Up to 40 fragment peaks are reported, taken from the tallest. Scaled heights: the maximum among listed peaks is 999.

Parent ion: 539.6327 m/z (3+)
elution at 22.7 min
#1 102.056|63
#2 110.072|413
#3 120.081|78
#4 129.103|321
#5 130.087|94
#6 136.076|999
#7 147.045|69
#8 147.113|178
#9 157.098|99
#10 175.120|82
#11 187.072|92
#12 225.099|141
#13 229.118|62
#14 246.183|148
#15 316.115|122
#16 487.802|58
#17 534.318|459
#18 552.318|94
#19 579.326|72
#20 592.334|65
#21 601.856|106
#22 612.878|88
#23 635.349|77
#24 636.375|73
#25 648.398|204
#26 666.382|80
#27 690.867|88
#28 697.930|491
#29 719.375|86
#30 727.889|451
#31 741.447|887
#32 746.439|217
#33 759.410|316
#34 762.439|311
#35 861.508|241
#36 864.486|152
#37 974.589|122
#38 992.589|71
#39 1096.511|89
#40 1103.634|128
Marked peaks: 147.11 -> y1 +K; 592.33 -> y5; 762.44 -> y7 +GI; 861.51 -> y8 +V; 974.59 -> y9 +I; 487.80 -> y9++; 1103.63 -> y10 +E; 552.32 -> y10++; 601.86 -> y11++ +V; 666.38 -> y12++ +E; 759.41 -> y14++ +GE; 157.10 -> b2 +VG; 130.09 -> y1-NH3; 129.10 -> a2; 316.12 -> internal GEE; 102.06 -> Imm-E
Peptide call: VGEEVEIVGIKDTTK, confident, 99%
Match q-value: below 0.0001
Protein: Elongation factor Tu (tuf, Q727D5)
Protein positions: 242-256
Precursor neutral mass: 1615.876 Da

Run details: Species in the dataset: Nitratidesulfovibrio vulgaris str. Hildenborough and Methanococcus maripaludis S2. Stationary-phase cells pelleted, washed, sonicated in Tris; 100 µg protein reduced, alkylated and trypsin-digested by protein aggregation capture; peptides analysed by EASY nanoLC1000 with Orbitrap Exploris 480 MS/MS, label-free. Proteolytic enzyme: trypsin. The peptide ions were fragmented by HCD; the mass spectrometer was Orbitrap Exploris 480.